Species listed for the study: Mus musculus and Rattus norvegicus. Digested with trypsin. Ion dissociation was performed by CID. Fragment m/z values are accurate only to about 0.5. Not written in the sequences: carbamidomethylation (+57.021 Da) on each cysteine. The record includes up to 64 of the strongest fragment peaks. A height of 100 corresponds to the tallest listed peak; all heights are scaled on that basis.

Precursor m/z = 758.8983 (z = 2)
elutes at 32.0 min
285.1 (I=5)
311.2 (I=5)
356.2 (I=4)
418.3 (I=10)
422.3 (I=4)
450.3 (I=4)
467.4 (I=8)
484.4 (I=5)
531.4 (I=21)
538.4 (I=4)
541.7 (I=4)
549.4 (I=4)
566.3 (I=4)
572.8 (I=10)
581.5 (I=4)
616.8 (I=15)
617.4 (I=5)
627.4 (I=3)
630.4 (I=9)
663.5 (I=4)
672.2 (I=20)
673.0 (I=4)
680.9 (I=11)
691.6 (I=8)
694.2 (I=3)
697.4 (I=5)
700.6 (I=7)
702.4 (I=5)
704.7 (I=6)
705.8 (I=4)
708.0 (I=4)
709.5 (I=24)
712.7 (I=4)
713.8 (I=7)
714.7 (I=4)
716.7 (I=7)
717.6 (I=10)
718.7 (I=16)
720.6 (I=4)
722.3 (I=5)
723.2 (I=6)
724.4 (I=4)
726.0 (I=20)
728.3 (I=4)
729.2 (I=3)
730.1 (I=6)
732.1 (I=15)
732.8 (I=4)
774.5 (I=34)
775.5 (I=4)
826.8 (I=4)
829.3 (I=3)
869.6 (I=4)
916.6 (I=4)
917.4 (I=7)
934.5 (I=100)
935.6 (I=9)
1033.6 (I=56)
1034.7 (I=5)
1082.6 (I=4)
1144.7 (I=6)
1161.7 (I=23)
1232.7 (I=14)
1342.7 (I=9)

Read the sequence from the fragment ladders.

Precursor m/z 758.8983 at 2+ works out to 1515.782 Da neutral mass.

y ions: C-terminus first, starting mass water plus a proton (19.018):
y 418.3: +399.3 = a stretch that the mass alone does not identify
y 531.4: +113.1 = L/I
y 630.4: +99.0 = V
y 717.6: +87.2 = S
y 774.5: +56.9 = G
y 934.5: +160.0 = C(+57.02)
y 1033.6: +99.1 = V
y 1161.7: +128.1 = K/Q
y 1232.7: +71.0 = A
What remains between the final y ion and the whole peptide (MH+)? 284.1 = possibly F + H, or H + M(+15.99), or K/Q + R (order not shown)

b-ion series, N-terminus onward, starting at 1.007 (a proton):
b 285.1: +284.1 = possibly F + H, or H + M(+15.99), or K/Q + R (order not shown)
b 356.2: +71.1 = A
b 484.4: +128.2 = K/Q
b 1342.7: +858.3 = a stretch that the mass alone does not identify
End of the b ladder to MH+ - H2O: 156.1 = R

Joining the ladders at b 1342.7 and y 418.3: 243.2 = possibly D + K/Q, or E + N, or G + W, or R + S (order not shown)

From these steps alone: <284.1>A(K/Q)VCGSVL<243.2>R. I and L are not distinguished.

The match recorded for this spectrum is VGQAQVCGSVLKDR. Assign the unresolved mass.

284.1: VGQ, 284.148 by calculation
243.2: KD, 243.122 by calculation
Total: 1515.783 Da calculated, 1515.782 Da from the precursor.

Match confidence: 99%
Peak assignments: 285.1 (b3+), 356.2 (b4+), 418.3 (y3+), 484.4 (b5+), 531.4 (y4+), 566.3 (b6-NH3+), 581.5 (y10++), 616.8 (y11++), 630.4 (y5+), 680.9 (y12++), 709.5 (y13++), 717.6 (y6+), 774.5 (y7+), 775.5 (y7+ isotope), 916.6 (y8-H2O+), 917.4 (y8-NH3+), 934.5 (y8+), 935.6 (y8+ isotope), 1033.6 (y9+), 1034.7 (y9+ isotope), 1082.6 (b11-NH3+), 1144.7 (y10-NH3+), 1161.7 (y10+), 1232.7 (y11+), 1342.7 (b13+)